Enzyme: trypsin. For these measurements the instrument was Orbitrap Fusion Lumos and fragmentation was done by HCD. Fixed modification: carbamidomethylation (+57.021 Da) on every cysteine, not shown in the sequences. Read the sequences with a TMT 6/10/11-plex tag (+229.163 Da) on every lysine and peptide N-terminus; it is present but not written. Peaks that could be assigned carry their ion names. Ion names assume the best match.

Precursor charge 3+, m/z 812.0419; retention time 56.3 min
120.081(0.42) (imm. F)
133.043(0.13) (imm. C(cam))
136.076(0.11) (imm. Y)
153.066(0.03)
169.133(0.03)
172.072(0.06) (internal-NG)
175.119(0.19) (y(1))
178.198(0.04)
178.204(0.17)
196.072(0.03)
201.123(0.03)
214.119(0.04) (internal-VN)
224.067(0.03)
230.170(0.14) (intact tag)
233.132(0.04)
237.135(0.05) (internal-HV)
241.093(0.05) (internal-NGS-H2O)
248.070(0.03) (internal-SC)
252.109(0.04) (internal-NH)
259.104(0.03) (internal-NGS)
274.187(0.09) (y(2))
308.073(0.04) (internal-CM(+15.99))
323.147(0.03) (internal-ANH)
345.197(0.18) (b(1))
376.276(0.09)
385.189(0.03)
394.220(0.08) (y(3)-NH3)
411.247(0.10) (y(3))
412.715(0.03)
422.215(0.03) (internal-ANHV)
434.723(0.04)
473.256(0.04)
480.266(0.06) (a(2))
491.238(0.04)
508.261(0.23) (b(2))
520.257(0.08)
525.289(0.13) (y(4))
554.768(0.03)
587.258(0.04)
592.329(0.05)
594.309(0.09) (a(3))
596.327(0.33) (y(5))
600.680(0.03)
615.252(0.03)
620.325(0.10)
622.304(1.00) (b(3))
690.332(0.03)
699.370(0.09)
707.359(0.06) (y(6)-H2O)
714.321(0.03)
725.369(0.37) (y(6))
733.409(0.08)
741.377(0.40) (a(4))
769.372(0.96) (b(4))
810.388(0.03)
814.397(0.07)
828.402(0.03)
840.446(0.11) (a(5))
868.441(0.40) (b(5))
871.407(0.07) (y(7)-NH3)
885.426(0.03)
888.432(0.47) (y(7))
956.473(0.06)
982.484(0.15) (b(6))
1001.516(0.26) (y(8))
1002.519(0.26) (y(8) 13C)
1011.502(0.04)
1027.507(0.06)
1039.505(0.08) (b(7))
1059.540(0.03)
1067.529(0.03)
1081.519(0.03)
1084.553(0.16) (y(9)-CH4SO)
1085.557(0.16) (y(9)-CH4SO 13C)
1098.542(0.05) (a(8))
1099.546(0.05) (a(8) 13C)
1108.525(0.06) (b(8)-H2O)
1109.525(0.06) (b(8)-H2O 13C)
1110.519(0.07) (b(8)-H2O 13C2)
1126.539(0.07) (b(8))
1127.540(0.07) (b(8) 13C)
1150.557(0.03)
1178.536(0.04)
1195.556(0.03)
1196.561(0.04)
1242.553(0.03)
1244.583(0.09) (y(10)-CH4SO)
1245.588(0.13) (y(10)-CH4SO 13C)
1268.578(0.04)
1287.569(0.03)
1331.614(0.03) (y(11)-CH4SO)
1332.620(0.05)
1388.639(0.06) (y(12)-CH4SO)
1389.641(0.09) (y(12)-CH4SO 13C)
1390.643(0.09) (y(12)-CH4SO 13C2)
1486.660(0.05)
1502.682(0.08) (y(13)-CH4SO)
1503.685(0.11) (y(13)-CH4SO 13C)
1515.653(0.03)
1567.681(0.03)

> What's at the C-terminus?
R (arginine).

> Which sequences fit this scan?
DYNFVNGSCM(+15.99)LYEANHVR - very high

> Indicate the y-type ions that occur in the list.
y1, y2, y3, y4, y5, y6, y7 and y8.

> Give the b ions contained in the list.
b1, b2, b3, b4, b5, b6, b7 and b8.

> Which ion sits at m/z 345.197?
Ion: b(1). m/z: 345.197. Corresponds to the first residue (D), charge 1+.

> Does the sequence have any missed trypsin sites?
None.